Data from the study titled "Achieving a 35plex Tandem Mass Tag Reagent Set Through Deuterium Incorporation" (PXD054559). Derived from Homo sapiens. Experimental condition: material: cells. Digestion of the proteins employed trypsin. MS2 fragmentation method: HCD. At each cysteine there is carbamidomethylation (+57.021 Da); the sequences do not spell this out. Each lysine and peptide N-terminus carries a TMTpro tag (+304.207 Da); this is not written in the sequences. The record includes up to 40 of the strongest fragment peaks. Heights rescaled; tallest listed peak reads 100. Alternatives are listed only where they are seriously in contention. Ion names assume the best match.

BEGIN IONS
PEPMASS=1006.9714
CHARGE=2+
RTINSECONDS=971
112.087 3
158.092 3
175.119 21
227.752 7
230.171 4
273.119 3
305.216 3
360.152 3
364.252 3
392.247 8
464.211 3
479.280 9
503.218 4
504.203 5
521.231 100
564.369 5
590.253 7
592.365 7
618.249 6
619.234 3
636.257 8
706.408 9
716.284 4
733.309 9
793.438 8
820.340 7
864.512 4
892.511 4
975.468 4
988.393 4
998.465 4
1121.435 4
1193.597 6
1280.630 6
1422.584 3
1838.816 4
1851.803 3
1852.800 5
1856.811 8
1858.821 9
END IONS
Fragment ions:
- 521.231: y5
- 175.119: y1
- 706.408: b4
- 733.309: y7
- 479.280: b2
- 392.247: b1
- 636.257: y6
- 793.438: b5
- 592.365: b3
- 820.340: y8
- 618.249: y6-H2O
- 1193.597: b9
- 1280.630: b10
- 504.203: y5-NH3
- 564.369: a3
- 1121.435: y11
- 1838.816: b16
- 892.511: b6
- 716.284: y7-NH3
- 998.465: parent-NH3 2+
- 864.512: a6
- 503.218: y5-H2O
- 988.393: y10-H2O
- 360.152: y3-NH3
- 158.092: y1-NH3
- 464.211: y4
- 305.216: intact tag
- 273.119: y2-NH3
- 364.252: a1
- 112.087: imm(R-NH3)
- 619.234: y6-NH3
Proposed peptides: {"SSINSVDGESPN(+0.98)GSSDR": "99%"}
Modifications: deamidation on N12
Monoisotopic mass: 2011.9255 Da
Precursor mass error: +1.4 ppm
Backbone bonds with an ion: 12 of 16
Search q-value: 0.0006
From protein: TBC1 domain family member 23 (TBC1D23, Q9NUY8)
Position in protein: 465-481
Species: Homo sapiens
Neutral mass: 2011.928 Da